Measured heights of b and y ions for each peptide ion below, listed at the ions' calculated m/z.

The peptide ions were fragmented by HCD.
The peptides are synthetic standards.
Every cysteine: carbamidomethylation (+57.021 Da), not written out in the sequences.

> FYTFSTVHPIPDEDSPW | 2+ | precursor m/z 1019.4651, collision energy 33
302.1499 <100> (y2), 205.0972 <11> (y1), 983.4622 <9> (b8), 311.1390 <8> (b2), 389.1819 <6> (y3), 1193.5990 <6> (b10),
845.3312 <6> (y7), 412.1867 <5> (b3), 1649.7482 <4> (b14), 1736.7803 <4> (b15), 1080.5149 <2> (b9), 1055.4680 <2> (y9),
1405.6787 <2> (b12), 1479.6750 <1> (y13), 1192.5270 <1> (y10), 1727.7911 <1> (y15), 1626.7434 <1> (y14), 559.2551 <1> (b4),
1534.7213 <1> (b13), 1392.6431 <1> (y12), 747.3348 <1> (b6), 646.2871 <1> (b5), 646.3013 <1> (y11++), 1291.5953 <1> (y11),
958.4153 <1> (y8), 504.2089 <1> (y4)

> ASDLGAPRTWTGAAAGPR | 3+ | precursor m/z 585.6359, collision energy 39
684.8602 <100> (y14++), 741.4022 <37> (y15++), 620.8309 <32> (y12++), 274.1034 <21> (b3), 798.9157 <19> (y16++), 599.3260 <15> (y7),
656.3495 <14> (y13++), 700.3737 <12> (y8), 987.5007 <12> (y10), 159.0764 <9> (b2), 175.1190 <8> (y1), 886.4530 <8> (y9),
400.2303 <8> (y4), 471.2674 <7> (y5), 329.1932 <6> (y3), 842.4317 <6> (y17++), 542.3045 <4> (y6), 272.1717 <2> (y2),
444.2089 <1> (b5), 572.3045 <1> (y11++), 768.3999 <1> (b8), 869.4476 <1> (b9), 387.1874 <1> (b4), 607.3016 <1> (b12++),
515.2460 <1> (b6), 1240.6545 <1> (y12), 1055.5269 <1> (b10), 165.1002 <1> (y3++)

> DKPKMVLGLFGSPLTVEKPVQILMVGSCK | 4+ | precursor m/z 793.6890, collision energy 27
794.4335 <100> (y14++), 950.0258 <25> (y17++), 633.6863 <14> (y17+++), 844.9573 <13> (y15++), 1022.0525 <13> (y19++), 637.3523 <8> (b12++),
982.5754 <8> (b9), 451.1969 <7> (y4), 793.4554 <6> (b22+++), 681.3058 <6> (y6), 1273.6973 <6> (b12), 1231.6537 <5> (y11),
901.4993 <5> (y16++), 550.2654 <5> (y5), 869.4913 <4> (b8), 565.3256 <4> (b10++), 993.5417 <4> (y18++), 1095.5867 <4> (y20++),
244.1292 <4> (b2), 491.7914 <4> (b9++), 593.8363 <3> (b11++), 812.4698 <3> (b7), 744.8993 <3> (y13++), 907.4740 <3> (y8),
944.5247 <3> (y26+++), 1186.6653 <2> (b11), 1129.6438 <2> (b10), 616.3305 <2> (y11++), 742.4207 <2> (b14++), 680.3780 <2> (y12++),
699.3858 <2> (b6), 147.1128 <2> (y1), 792.9445 <2> (b15++), 1035.5326 <2> (y9), 662.6969 <2> (y18+++), 435.2493 <1> (b8++),
685.8787 <1> (b13++), 730.7269 <1> (y20+++), 307.1435 <1> (y2), 755.7607 <1> (b21+++), 394.1755 <1> (y3), 157.0972 <1> (b4+++),
397.6986 <1> (y7++), 406.7386 <1> (b7++)